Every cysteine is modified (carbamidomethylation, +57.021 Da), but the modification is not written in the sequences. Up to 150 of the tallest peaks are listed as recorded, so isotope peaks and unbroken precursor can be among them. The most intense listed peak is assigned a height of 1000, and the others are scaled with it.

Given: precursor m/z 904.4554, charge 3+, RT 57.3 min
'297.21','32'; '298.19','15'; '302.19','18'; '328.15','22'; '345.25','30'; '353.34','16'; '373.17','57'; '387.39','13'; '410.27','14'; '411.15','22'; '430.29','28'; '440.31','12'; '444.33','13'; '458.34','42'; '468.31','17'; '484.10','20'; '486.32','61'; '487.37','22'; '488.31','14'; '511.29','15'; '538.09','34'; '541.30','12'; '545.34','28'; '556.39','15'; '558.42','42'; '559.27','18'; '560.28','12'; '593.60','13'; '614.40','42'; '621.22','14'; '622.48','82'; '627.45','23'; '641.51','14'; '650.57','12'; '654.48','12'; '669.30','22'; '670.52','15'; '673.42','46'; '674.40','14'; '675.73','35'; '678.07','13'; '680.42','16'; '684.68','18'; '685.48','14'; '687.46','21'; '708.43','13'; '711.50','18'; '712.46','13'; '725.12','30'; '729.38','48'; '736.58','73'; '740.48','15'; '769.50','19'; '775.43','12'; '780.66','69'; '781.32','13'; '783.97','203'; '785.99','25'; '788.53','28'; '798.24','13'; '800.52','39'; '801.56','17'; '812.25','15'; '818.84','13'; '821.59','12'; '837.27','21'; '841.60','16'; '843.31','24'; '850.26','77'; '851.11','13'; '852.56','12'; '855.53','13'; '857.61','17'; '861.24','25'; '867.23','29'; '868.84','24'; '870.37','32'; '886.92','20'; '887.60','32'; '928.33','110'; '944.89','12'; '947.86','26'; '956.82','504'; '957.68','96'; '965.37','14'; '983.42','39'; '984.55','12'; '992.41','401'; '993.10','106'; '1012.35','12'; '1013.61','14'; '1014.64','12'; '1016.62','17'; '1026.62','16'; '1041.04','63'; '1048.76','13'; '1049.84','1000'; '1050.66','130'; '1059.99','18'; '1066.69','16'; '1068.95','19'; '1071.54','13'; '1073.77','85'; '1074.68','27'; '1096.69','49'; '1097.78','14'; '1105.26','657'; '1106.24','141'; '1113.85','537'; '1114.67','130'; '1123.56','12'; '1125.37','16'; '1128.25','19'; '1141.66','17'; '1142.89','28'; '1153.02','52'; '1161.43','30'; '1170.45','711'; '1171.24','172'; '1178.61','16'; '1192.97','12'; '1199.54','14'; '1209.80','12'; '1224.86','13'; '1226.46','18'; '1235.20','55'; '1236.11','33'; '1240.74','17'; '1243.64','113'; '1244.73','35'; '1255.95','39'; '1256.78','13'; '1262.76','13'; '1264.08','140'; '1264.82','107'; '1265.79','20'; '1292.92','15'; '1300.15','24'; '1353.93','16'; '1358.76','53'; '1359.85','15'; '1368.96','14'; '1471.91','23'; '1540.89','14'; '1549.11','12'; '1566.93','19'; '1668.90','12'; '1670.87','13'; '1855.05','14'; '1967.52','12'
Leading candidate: LAGMLQDAGGVQVLDGLGEVDDKGEPK, very strong, 99%
Monoisotopic mass: 2710.3484 Da | Matched intensity: 52% | Bond coverage: 15 of 26 | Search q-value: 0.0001 | Protein: Enoyl-CoA hydratase/isomerase domain-containing protein (Tb11.01.1910, Q383R4) | Taxon: Trypanosoma brucei | Residues the ladder does not order: L1-A2, G3-L5, G10-Q12, G16-E19, G24-K27
Ions assigned: {"430.29": "y4", "558.42": "y5", "673.42": "y6", "788.53": "y7", "887.60": "y8", "1243.64": "y12", "622.48": "y12++", "1358.76": "y13", "736.58": "y14++", "785.99": "y15++", "928.33": "y18++", "956.82": "y19++", "992.41": "y20++", "1049.84": "y21++", "1113.85": "y22++", "1264.08": "y25++", "486.32": "b5", "614.40": "b6", "729.38": "b7", "800.52": "b8", "870.37": "y8-NH3", "345.25": "a4", "458.34": "a5", "1170.45": "y23++ or b24++", "487.37": "b5 13C", "559.27": "y5 13C", "674.40": "y6 13C", "801.56": "b8 13C", "1244.73": "y12 13C", "1359.85": "y13 13C"}

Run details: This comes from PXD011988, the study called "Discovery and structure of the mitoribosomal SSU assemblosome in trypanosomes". The sample derives from Trypanosoma brucei brucei TREU927. Experimental condition: strain: TREU927; material: affinity-purified mitoribosomal small subunit assembly intermediate. The proteins were cleaved with trypsin. Instrument for these spectra: LTQ Orbitrap Elite. MS2 resolution: low (0.5 m/z tolerance).